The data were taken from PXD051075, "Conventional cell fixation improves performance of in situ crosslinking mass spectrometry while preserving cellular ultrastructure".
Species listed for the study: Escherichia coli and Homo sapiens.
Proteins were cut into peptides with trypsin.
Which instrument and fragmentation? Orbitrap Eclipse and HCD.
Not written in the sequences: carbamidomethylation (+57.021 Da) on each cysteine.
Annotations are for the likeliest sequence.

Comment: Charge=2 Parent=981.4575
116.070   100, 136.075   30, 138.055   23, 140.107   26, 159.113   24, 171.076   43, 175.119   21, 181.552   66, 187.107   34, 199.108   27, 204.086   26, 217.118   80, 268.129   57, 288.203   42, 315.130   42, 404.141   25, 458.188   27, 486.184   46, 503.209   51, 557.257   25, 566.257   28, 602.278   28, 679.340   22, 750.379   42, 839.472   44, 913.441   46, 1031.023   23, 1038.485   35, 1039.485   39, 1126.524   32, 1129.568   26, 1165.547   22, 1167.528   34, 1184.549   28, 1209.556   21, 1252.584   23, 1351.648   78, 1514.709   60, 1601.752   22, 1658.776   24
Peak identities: y1 at 116.07, y2 at 217.12, b2 at 187.11, b5 at 503.21, b6 at 602.28, b10 at 1038.49, b11 at 1167.53, b12 at 1351.65, b13 at 1514.71, b14 at 1601.75, b15 at 1658.78, y2-H2O at 199.11, b5-NH3 at 486.18, a2 at 159.11, internal-SSDN at 404.14, Y immonium at 136.08, b10 13C at 1039.49
Match: VSSDNVADLHEK[Propionyl]YSGSTP
Confidence in the match: 90%
Modifications: propionylation on K12 | Monoisotopic mass: 1960.9014 Da | Mass error: -0.5 ppm | Bonds covered: 11 of 17 | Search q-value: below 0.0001 | Protein match: Proteasome subunit beta type-5 (PSMB5, P28074) | Residues: 246-263 | Organism: Homo sapiens | Measured neutral mass: 1960.900 Da